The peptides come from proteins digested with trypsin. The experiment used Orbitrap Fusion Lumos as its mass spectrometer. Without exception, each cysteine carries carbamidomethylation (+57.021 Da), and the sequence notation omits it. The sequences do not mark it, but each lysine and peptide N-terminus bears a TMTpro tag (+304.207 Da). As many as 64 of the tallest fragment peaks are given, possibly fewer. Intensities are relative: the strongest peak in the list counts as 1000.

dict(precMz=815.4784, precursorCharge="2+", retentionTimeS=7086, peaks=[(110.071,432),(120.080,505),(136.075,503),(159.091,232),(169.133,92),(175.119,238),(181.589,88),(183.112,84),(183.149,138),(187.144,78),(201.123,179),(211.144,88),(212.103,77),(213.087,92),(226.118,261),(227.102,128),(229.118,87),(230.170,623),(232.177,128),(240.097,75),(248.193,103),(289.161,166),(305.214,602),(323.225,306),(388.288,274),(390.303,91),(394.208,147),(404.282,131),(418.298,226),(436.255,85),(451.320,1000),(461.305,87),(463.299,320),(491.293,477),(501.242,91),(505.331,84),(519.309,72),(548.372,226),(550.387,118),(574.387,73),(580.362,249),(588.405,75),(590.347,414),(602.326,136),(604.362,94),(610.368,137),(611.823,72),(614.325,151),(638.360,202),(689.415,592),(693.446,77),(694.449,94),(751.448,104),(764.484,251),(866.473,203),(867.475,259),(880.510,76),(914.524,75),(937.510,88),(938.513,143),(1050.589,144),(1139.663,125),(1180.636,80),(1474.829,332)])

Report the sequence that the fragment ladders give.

Precursor m/z 815.4784 at 2+ works out to 1628.942 Da neutral mass.

y series (read from the C-terminus; start 19.018, water plus a proton):
y1 451.320: +432.302 = K(+304.21)
y2 580.362: +129.042 = E
y3 693.446: +113.084 = L/I
y4 764.484: +71.038 = A
y 1139.663: +375.179 = a stretch of undetermined residues
Final y -> MH+: 490.29 = W with the terminal +304.21

b ions read from the N-terminal end; the starting point is a proton (1.007):
b1 491.293: +490.286 = W with the terminal +304.21
b2 638.360: +147.067 = F
b3 751.448: +113.088 = L/I
b4 866.473: +115.025 = D
b5 937.510: +71.037 = A
b6 1050.589: +113.079 = L/I
Going from the last b ion to the whole peptide (MH+ minus water): 561.35 = a gap that could be E + K(+304.21)

The peptide that matches is WFLDALEK, with a calculated mass of 1628.942 Da. The steps do not tell L from I, so the letters chosen there are not shown by the ladders.

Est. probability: 0.99
Fragment ions: 451.32 y1+ | 580.36 y2+ | 693.45 y3+ | 764.48 y4+ | 1139.66 y7+ | 491.29 b1+ | 638.36 b2+ | 751.45 b3+ | 866.47 b4+ | 937.51 b5+ | 1050.59 b6+ | 463.30 a1+ | 610.37 a2+ | 120.08 Imm-F | 159.09 Imm-W | 305.21 intact tag